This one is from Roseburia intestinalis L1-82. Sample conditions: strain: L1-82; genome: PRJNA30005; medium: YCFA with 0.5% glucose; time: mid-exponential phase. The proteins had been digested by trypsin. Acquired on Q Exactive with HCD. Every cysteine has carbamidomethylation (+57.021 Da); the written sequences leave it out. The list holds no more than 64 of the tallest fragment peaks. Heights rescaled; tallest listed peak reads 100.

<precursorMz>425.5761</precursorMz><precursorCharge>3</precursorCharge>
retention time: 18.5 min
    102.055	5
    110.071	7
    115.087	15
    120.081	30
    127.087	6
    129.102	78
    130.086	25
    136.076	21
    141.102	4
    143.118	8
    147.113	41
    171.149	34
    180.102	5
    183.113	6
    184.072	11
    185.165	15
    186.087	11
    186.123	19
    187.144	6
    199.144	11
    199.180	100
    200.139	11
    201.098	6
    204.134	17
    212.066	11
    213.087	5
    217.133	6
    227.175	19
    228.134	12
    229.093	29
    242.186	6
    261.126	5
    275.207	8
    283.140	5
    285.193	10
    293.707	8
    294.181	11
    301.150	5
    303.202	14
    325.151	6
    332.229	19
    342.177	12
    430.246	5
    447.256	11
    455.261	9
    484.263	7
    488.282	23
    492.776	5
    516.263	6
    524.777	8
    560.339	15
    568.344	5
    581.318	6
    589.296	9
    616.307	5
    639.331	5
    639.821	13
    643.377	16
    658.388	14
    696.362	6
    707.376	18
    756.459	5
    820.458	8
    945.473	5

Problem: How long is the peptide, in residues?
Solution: It contains 11 residues.

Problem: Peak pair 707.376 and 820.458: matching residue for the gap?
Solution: The observed gap, 113.082, agrees with the residue mass of leucine or isoleucine (L/I), 113.084.

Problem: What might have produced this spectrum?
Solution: LINNIM[Oxidation]LDGKK
Posterior probability: 99%

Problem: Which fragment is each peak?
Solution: 147.11: y1+ | 275.21: y2+ | 332.23: y3+ | 447.26: y4+ | 560.34: y5+ | 707.38: y6+ | 820.46: y7+ | 524.78: y9++ | 581.32: y10++ | 227.18: b2+ | 455.26: b4+ | 568.34: b5+ | 129.10: y1-H2O+ | 130.09: y1-NH3+ | 643.38: y6-CH4SO+ | 756.46: y7-CH4SO+ | 492.78: y9-CH4SO++ | 516.26: y9-NH3++ | 199.18: a2+ | 301.15: internal DGK | 342.18: internal INN

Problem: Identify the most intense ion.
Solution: Peak at m/z 199.180, assigned a2+: the first 2 residues (LI), charge 1+, minus CO.

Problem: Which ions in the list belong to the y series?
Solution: y1, y2, y3, y4, y5, y6, y7, y9 and y10.

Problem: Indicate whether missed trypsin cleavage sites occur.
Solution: 1, after K10.